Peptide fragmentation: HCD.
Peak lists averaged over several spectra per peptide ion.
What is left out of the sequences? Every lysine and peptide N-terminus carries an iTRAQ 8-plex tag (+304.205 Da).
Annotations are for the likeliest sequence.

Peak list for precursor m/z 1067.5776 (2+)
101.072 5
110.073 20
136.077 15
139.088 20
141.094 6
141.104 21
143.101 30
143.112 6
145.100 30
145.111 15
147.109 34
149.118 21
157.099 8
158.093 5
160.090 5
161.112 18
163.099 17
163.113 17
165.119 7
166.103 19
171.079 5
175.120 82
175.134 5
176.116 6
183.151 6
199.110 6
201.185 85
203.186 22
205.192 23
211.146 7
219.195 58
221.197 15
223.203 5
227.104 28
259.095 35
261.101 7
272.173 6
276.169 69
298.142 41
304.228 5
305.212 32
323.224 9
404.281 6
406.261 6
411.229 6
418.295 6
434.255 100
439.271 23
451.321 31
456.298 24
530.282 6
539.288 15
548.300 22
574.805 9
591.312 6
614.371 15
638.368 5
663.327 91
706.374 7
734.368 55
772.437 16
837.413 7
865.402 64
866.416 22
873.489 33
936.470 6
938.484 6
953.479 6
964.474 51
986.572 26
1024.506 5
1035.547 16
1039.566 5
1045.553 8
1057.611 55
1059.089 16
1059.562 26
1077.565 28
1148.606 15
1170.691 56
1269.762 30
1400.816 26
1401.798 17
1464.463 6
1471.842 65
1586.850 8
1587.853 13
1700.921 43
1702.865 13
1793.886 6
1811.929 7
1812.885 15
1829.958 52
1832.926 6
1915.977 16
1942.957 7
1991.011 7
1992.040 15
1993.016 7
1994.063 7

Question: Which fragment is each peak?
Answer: {"158.093": "y1-NH3", "175.120": "y1", "183.151": "internal PL-CO", "199.110": "internal TP", "211.146": "internal PL", "305.212": "tag ion", "406.261": "a1", "434.255": "b1", "439.271": "y4-NH3", "456.298": "y4", "530.282": "b2-H2O", "548.300": "b2", "614.371": "y6", "663.327": "b3", "706.374": "a4", "734.368": "b4", "772.437": "y8", "837.413": "a5", "865.402": "b5", "866.416": "b5 iso1", "873.489": "y9", "964.474": "b6", "986.572": "y10", "1057.611": "y11", "1059.089": "precursor-NH3++", "1059.562": "b7-H2O", "1077.565": "b7", "1148.606": "b8", "1170.691": "y12", "1269.762": "y13", "1400.816": "y14", "1401.798": "y14 iso1", "1471.842": "y15", "1586.850": "y16", "1587.853": "y16 iso1", "1700.921": "y17"}

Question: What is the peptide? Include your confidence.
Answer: ENDAMVIALTSAGTPLAR
Certainty: 0.99

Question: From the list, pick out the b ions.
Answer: b1, b2, b3, b4, b5, b6, b7 and b8.

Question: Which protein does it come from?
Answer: HTH-type transcriptional regulator HexR (hexR, P46118), residues 200 to 217.

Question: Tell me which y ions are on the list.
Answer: y1, y4, y6, y8, y9, y10, y11, y12, y13, y14, y15, y16 and y17.

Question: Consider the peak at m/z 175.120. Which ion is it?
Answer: m/z 175.120 represents y1, namely the last residue (R), charge 1+.